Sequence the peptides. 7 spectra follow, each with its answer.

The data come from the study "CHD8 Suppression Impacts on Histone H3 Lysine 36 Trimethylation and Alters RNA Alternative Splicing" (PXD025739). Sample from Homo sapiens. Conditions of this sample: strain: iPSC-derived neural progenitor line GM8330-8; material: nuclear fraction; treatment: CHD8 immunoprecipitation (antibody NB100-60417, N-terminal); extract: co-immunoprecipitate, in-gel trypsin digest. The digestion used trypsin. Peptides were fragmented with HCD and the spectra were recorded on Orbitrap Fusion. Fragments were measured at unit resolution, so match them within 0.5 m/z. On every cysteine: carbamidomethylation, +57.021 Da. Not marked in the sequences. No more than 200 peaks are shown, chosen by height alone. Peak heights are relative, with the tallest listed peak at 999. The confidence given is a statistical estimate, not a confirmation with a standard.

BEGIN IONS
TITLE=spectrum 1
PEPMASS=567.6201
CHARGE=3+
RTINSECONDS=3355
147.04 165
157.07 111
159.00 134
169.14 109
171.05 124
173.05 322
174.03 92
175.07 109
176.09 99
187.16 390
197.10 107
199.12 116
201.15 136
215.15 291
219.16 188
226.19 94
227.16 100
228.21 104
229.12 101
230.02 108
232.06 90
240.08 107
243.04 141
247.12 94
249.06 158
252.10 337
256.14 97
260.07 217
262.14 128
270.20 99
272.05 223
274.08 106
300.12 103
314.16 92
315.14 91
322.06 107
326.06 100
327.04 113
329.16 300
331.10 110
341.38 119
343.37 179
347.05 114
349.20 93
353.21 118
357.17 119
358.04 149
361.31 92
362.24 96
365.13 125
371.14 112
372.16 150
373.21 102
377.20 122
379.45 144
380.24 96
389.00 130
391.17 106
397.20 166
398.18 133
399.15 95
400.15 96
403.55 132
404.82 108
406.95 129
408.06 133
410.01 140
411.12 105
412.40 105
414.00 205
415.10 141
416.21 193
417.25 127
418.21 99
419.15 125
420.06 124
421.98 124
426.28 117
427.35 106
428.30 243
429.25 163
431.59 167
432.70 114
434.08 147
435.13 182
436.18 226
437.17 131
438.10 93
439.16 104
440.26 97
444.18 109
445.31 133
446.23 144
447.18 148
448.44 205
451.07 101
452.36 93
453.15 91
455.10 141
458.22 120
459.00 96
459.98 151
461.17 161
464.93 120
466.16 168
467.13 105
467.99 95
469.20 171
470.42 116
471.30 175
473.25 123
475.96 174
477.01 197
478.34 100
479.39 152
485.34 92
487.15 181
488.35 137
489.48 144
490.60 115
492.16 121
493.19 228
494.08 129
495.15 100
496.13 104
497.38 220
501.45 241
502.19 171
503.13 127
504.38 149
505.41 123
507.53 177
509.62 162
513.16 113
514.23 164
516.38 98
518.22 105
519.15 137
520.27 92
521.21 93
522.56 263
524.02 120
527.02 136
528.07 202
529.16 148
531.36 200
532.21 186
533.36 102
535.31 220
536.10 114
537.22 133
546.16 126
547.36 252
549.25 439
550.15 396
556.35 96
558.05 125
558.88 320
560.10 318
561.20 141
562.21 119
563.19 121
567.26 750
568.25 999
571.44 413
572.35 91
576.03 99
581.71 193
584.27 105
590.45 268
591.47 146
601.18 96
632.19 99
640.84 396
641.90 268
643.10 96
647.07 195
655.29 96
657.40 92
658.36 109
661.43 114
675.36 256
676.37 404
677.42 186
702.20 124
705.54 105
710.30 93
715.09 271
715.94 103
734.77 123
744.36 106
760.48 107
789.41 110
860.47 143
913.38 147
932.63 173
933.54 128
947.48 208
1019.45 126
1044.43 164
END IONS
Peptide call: VCSVNPPSAIEMQLR (high)
Molecular formula: C71H121N21O23S2; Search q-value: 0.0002; Taxon: Homo sapiens; Order not fixed by the main ion series: V1-C2, Q13-L14
Fragment annotation:
175.07: y1
416.21: y3
547.36: y4
676.37: y5
789.41: y6
860.47: y7
947.48: y8
1044.43: y9
571.44: y10++
260.07: b2
347.05: b3
446.23: b4
657.40: b6
677.42: y5 isotope

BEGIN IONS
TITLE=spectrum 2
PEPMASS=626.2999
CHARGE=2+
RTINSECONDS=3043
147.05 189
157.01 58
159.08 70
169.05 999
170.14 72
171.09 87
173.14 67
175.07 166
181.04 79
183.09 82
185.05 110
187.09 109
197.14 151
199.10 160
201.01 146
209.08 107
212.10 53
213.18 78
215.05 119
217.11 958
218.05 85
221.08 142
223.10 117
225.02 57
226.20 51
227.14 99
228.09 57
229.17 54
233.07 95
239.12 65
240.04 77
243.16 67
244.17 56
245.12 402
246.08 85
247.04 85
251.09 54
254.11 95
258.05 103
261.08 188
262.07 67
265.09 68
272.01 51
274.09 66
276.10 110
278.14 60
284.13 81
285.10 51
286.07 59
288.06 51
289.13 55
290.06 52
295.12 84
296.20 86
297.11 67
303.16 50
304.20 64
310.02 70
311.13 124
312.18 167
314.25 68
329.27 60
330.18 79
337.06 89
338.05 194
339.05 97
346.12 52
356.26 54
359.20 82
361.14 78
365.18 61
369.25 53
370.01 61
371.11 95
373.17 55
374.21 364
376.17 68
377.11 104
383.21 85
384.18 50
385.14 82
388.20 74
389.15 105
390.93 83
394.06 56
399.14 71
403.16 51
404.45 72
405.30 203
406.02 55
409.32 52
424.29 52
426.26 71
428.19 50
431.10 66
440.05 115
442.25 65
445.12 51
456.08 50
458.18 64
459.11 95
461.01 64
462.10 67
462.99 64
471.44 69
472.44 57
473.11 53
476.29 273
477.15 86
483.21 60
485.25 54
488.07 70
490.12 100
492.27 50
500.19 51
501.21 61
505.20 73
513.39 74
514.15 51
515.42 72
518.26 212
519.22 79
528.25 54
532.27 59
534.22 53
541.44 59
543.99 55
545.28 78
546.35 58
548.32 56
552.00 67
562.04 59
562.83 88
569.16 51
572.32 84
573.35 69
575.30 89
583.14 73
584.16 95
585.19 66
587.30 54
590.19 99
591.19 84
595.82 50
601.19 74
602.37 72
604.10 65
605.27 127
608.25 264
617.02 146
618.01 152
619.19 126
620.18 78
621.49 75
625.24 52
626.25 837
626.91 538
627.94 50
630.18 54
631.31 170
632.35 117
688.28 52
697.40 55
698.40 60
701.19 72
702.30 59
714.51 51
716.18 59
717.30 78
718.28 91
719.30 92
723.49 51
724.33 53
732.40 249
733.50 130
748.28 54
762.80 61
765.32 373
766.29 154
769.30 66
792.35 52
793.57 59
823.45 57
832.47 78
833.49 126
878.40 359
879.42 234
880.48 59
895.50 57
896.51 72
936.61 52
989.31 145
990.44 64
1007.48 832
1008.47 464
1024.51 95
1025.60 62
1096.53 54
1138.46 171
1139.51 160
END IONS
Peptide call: LMEICESLEK (high)
Molecular formula: C52H90N12O19S2; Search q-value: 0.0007; Taxon: Homo sapiens; Order not fixed by the main ion series: none
Fragment annotation:
147.05: y1
276.10: y2
389.15: y3
476.29: y4
605.27: y5
765.32: y6
383.21: y6++
878.40: y7
1007.48: y8
1138.46: y9
245.12: b2
374.21: b3
587.30: y5-H2O
227.14: b2-H2O
217.11: a2
346.12: a3
477.15: y4 isotope
766.29: y6 isotope
879.42: y7 isotope
1008.47: y8 isotope

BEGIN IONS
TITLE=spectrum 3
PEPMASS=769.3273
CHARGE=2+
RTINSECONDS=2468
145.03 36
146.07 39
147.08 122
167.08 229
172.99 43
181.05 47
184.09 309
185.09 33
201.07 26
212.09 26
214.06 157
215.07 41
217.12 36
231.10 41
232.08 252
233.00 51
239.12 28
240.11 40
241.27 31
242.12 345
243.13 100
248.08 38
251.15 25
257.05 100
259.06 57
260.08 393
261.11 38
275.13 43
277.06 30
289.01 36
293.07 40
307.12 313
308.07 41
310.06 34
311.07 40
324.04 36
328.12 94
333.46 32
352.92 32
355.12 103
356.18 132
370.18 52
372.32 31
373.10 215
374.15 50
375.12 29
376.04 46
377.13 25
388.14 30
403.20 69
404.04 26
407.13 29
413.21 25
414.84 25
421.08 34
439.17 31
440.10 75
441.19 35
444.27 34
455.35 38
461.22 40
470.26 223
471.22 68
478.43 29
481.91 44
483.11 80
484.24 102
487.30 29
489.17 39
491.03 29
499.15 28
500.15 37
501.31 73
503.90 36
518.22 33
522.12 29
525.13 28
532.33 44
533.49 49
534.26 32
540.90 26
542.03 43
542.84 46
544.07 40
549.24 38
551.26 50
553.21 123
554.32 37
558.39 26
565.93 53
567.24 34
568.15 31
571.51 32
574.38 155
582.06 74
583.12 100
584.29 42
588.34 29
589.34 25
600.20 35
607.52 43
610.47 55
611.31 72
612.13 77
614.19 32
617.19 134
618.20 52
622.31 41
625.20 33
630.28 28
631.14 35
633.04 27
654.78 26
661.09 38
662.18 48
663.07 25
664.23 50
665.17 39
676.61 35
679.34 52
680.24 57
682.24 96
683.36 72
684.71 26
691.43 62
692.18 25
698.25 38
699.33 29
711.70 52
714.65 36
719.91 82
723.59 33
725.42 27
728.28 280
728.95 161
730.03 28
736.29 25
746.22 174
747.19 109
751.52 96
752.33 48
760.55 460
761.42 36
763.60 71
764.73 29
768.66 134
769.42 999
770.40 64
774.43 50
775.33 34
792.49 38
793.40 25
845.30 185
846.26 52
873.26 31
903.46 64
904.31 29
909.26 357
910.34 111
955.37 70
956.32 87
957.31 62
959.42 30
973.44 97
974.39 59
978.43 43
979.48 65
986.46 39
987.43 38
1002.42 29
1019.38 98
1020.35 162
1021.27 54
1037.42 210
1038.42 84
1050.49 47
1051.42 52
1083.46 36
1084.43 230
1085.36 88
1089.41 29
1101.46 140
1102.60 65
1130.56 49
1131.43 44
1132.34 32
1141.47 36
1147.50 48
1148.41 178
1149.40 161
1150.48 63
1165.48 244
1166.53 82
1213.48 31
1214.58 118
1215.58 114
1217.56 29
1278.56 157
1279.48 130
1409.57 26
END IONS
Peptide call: QMIQQYEM[Oxidation]YCK (high)
Molecular formula: C65H100N16O21S3; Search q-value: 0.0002; Taxon: Homo sapiens; Order not fixed by the main ion series: none
Fragment annotation:
147.08: y1
307.12: y2
470.26: y3
617.19: y4
746.22: y5
909.26: y6
455.35: y6++
1037.42: y7
1165.48: y8
1278.56: y9
1409.57: y10
260.08: b2
373.10: b3
501.31: b4
600.20: y4-NH3
1019.38: y7-H2O
242.12: b2-H2O
355.12: b3-H2O
356.18: b3-NH3
484.24: b4-NH3
611.31: b5-H2O
1051.42: b8-NH3
1213.48: b9-H2O
232.08: a2
760.55: p-H2O++
374.15: b3 isotope
471.22: y3 isotope
618.20: y4 isotope
747.19: y5 isotope
910.34: y6 isotope
1038.42: y7 isotope
1166.53: y8 isotope
1279.48: y9 isotope

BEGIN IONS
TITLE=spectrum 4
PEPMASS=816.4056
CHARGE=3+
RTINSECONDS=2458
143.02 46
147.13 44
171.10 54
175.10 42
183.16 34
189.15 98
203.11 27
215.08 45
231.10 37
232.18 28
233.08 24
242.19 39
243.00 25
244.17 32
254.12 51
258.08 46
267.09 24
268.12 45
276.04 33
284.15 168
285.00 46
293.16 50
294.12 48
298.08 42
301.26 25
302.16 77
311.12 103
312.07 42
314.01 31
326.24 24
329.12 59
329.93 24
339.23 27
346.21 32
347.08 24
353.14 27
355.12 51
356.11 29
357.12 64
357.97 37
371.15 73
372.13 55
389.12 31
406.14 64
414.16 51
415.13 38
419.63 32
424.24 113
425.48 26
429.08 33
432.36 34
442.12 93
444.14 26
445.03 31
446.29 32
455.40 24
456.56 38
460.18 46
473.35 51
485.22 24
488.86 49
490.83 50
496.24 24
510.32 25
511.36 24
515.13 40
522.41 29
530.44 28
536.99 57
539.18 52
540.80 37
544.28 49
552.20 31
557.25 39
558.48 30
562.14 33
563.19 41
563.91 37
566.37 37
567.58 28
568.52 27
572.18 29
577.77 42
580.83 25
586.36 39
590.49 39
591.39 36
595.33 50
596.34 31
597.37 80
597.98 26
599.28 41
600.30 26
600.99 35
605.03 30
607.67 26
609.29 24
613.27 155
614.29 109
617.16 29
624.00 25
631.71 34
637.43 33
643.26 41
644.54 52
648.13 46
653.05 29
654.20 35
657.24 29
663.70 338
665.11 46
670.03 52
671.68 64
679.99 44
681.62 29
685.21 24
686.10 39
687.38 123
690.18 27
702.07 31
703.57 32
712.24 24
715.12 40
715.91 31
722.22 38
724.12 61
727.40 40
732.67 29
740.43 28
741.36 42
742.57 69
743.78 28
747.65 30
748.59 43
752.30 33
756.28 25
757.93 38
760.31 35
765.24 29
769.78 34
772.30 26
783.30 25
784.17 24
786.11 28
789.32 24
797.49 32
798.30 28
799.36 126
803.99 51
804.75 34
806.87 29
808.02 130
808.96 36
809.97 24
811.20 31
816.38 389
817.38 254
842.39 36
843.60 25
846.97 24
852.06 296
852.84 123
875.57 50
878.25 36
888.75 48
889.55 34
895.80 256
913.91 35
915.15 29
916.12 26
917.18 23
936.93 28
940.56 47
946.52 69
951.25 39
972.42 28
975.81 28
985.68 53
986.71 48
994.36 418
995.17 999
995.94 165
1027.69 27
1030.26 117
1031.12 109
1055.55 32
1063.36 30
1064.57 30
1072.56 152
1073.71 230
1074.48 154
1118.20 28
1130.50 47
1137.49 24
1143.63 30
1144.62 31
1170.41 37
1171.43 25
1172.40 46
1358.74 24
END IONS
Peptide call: STLSAPTSPCSQSAPSFKPNQVR (high)
Molecular formula: C103H167N31O36S; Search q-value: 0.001; Taxon: Homo sapiens; Order not fixed by the main ion series: S1-T2, C10-S11, Q12-S13, P15-K18, P19-V22
Fragment annotation:
175.10: y1
613.27: y5
1072.56: y9
1143.63: y10
1358.74: y12
852.06: y15++
895.80: y16++
994.36: y18++
663.70: y18+++
1030.26: y19++
687.38: y19+++
1073.71: y20++
189.15: b2
302.16: b3
389.12: b4
460.18: b5
557.25: b6
842.39: b9
284.15: b3-H2O
442.12: b5-H2O

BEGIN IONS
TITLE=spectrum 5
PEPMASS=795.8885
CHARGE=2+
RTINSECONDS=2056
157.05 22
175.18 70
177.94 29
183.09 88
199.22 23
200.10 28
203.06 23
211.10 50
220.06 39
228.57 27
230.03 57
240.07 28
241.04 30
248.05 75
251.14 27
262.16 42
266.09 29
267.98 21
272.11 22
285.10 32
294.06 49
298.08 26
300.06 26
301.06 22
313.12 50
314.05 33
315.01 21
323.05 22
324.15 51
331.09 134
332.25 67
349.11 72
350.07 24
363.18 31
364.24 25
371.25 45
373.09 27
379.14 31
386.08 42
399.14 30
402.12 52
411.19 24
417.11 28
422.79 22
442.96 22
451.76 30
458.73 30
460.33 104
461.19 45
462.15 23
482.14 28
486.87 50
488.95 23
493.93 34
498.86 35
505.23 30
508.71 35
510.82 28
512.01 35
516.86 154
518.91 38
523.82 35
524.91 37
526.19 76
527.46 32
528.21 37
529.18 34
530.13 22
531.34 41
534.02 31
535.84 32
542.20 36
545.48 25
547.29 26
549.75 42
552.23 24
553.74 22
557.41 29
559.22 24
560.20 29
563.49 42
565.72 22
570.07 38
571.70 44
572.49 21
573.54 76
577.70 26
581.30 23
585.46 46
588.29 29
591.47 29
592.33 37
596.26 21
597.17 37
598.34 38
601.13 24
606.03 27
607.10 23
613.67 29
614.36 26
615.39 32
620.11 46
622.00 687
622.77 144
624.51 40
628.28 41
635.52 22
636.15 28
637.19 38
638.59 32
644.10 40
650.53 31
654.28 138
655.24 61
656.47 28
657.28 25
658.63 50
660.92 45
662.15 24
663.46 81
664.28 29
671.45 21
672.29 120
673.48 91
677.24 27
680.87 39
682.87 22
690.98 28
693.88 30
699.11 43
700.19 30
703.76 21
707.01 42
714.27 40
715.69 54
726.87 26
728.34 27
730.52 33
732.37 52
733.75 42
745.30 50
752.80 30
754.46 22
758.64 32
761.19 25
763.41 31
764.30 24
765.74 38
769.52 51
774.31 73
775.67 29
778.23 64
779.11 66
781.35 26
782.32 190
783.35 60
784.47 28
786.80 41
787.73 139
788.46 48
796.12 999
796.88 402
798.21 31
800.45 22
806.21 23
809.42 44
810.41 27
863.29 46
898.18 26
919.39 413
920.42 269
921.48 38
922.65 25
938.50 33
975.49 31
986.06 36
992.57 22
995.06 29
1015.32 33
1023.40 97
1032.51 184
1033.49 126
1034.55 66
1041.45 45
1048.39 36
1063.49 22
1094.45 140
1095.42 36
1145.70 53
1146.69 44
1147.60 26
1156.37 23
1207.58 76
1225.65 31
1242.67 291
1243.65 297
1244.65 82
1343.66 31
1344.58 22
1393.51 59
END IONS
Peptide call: CSTPLLHQQYTSR (high)
Molecular formula: C67H107N21O22S; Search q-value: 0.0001; Taxon: Homo sapiens; Order not fixed by the main ion series: C1-S2
Fragment annotation:
175.18: y1
262.16: y2
363.18: y3
526.19: y4
654.28: y5
782.32: y6
919.39: y7
1032.51: y8
516.86: y8++
573.54: y9++
1242.67: y10
622.00: y10++
1343.66: y11
248.05: b2
349.11: b3
559.22: b5
672.29: b6
809.42: b7
663.46: y11-H2O++
230.03: b2-H2O
331.09: b3-H2O
220.06: a2
460.33: y7++ or b8-H2O++
350.07: b3 isotope
655.24: y5 isotope
783.35: y6 isotope
810.41: b7 isotope
1033.49: y8 isotope
1344.58: y11 isotope

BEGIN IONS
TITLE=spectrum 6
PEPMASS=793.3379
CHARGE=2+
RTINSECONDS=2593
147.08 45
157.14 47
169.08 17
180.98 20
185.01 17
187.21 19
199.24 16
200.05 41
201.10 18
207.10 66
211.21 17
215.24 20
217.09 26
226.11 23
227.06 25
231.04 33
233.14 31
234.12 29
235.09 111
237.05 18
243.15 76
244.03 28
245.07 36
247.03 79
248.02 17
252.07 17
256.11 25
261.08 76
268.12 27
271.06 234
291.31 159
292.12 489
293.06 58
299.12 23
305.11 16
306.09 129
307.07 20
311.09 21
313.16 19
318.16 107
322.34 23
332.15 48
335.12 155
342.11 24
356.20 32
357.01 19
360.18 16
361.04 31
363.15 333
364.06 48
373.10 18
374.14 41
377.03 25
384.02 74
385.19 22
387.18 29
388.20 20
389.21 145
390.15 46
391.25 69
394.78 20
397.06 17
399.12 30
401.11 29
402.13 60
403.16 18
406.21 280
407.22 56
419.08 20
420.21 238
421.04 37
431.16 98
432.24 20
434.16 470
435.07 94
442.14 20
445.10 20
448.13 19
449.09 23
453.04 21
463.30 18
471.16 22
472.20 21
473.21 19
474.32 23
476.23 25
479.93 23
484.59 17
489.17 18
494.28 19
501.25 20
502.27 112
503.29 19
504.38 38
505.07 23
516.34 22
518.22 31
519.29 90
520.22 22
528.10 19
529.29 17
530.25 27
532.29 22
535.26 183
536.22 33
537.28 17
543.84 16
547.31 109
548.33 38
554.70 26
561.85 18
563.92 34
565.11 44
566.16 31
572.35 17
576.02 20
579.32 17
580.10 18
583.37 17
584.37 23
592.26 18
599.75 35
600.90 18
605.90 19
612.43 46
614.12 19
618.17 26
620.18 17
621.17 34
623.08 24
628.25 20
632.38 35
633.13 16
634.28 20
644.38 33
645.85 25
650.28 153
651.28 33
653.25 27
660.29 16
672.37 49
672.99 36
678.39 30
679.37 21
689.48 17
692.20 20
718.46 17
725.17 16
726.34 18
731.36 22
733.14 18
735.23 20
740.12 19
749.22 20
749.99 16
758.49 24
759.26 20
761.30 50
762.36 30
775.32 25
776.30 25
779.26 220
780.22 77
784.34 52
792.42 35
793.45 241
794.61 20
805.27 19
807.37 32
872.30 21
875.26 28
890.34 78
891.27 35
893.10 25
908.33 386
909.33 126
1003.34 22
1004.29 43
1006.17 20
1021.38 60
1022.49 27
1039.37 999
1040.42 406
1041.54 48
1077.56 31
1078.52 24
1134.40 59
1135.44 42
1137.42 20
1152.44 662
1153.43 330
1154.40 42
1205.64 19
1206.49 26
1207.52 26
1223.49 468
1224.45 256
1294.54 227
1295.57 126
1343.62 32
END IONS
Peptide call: GAYAAIMEEDDEGSK (high)
Molecular formula: C65H100N16O28S; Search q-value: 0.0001; Taxon: Homo sapiens; Order not fixed by the main ion series: G1-Y3
Fragment annotation:
147.08: y1
234.12: y2
291.31: y3
420.21: y4
535.26: y5
650.28: y6
779.26: y7
908.33: y8
1039.37: y9
1152.44: y10
1223.49: y11
1294.54: y12
292.12: b3
363.15: b4
434.16: b5
547.31: b6
678.39: b7
807.37: b8
217.09: y2-NH3
518.22: y5-NH3
761.30: y7-H2O
890.34: y8-H2O
1021.38: y9-H2O
1206.49: y11-NH3
335.12: a4
406.21: a5
519.29: a6
364.06: b4 isotope
421.04: y4 isotope
435.07: b5 isotope
536.22: y5 isotope
548.33: b6 isotope
651.28: y6 isotope
780.22: y7 isotope
909.33: y8 isotope
1022.49: y9-H2O isotope
1040.42: y9 isotope
1153.43: y10 isotope
1224.45: y11 isotope

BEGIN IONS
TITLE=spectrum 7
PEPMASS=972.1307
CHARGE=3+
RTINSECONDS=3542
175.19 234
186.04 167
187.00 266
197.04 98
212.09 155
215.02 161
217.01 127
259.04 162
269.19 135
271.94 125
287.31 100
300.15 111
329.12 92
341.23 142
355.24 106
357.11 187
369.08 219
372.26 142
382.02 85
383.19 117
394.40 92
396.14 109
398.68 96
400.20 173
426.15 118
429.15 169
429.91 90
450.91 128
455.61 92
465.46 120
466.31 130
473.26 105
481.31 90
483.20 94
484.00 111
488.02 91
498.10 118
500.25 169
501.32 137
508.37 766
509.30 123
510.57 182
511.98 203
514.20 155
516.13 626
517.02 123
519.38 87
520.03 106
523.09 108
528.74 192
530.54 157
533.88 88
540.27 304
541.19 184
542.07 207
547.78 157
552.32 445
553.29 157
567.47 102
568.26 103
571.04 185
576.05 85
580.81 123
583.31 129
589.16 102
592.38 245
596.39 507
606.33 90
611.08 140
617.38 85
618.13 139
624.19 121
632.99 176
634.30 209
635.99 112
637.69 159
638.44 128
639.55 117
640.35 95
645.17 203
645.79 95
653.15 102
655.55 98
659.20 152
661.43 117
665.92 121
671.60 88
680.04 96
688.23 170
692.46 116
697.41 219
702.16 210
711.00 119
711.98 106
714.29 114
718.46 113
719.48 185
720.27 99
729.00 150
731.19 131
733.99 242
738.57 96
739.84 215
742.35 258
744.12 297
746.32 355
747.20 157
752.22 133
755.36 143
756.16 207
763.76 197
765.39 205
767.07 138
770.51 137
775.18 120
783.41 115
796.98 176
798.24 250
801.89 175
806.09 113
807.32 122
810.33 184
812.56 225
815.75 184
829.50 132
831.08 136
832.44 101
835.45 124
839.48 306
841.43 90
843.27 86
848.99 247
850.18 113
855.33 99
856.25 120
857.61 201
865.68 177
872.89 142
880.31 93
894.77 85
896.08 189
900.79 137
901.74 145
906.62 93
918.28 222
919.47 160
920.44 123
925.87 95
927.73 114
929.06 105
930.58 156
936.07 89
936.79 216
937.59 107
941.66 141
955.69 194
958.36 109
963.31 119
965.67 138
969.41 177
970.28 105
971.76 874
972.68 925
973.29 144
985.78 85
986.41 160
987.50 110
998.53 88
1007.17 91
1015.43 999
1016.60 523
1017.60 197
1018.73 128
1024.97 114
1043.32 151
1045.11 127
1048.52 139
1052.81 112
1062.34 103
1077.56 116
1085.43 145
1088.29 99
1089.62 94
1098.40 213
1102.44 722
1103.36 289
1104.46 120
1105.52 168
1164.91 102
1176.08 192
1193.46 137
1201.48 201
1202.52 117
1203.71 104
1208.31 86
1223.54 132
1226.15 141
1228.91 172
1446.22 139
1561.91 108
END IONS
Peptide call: TLNAEGTDALGPNVDGTSVSPGDTEPMIR (high)
Molecular formula: C120H196N34O48S; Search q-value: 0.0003; Taxon: Homo sapiens; Order not fixed by the main ion series: T1-L2, G6-L10, P12-N13, V14-S18, G22-D23, P26-I28
Fragment annotation:
175.19: y1
516.13: y4
645.17: y5
746.32: y6
918.28: y8
1015.43: y9
508.37: y9++
1102.44: y10
1201.48: y11
831.08: y16++
1193.46: y24++
215.02: b2
329.12: b3
400.20: b4
986.41: b10
1043.32: b11
517.02: y4 isotope
747.20: y6 isotope
919.47: y8 isotope
987.50: b10 isotope
1016.60: y9 isotope
1103.36: y10 isotope
1202.52: y11 isotope